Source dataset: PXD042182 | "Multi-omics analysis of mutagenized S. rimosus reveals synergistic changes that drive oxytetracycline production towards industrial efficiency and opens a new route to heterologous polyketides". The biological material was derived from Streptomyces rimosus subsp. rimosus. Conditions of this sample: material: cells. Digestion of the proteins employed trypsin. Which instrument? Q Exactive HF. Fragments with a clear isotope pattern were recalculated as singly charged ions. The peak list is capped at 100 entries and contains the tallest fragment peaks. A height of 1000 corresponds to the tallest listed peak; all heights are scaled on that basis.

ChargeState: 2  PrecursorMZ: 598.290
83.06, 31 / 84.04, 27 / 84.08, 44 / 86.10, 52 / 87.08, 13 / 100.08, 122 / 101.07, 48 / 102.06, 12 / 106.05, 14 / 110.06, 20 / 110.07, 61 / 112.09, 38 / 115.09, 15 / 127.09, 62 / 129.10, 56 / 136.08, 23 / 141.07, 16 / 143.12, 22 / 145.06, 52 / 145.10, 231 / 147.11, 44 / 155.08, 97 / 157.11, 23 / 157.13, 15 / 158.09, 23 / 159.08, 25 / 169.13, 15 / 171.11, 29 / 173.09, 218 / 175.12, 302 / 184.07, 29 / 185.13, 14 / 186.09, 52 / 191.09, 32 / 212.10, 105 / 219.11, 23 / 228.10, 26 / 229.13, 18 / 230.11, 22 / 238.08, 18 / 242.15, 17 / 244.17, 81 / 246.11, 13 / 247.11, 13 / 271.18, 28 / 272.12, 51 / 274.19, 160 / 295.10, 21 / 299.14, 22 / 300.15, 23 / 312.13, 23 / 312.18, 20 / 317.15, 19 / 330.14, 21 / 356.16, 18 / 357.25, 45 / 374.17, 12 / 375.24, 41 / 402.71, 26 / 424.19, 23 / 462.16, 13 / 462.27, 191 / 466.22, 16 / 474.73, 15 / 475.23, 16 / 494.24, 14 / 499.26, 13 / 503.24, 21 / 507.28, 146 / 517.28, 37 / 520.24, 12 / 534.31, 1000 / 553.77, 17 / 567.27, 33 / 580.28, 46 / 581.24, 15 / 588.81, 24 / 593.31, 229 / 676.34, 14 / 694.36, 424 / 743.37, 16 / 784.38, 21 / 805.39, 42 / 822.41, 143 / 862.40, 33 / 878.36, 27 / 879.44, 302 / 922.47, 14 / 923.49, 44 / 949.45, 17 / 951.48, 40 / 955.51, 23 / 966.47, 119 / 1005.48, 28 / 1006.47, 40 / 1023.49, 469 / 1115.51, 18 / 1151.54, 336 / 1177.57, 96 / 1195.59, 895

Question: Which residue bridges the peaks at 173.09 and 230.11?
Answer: A residue mass of 57.02, that of glycine (G), matches the observed gap of 57.02.

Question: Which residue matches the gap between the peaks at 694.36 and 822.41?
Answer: A gap of 128.05 fits glutamine (Q), residue mass 128.06.

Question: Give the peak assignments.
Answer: 175.12 = y1 +R, 274.19 = y2 +V, 375.24 = y3 +T, 462.27 = y4 +S, 593.31 = y5 +M, 694.36 = y6 +T, 822.41 = y7 +Q, 879.44 = y8 +G, 966.47 = y9 +S, 1023.49 = y10 +G, 173.09 = b2 +AT, 230.11 = b3 +G, 317.15 = b4 +S, 374.17 = b5 +G, 157.11 = y1-H2O, 158.09 = y1-NH3, 676.34 = y6-H2O, 805.39 = y7-NH3, 402.71 = y7-H2O++, 949.45 = y9-NH3, 474.73 = y9-H2O++, 1005.48 = y10-H2O, 1006.47 = y10-NH3, 503.24 = y10-H2O++, 553.77 = y11-H2O++, 155.08 = b2-H2O, 212.10 = b3-H2O, 299.14 = b4-H2O, 356.16 = b5-H2O, 145.10 = a2, 141.07 = int(TG-H2O), 145.06 = int(GS), 159.08 = int(TG), 186.09 = int(GQ), 228.10 = int(TGS-H2O), 246.11 = int(TGS), 330.14 = int(GSGQ), 84.04 = imm(Q-NH3), 101.07 = imm(Q), 112.09 = imm(R-NH3), 475.23 = y9-H2O++ isotope

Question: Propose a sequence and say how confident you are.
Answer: ATGSGQTMSTVR 99%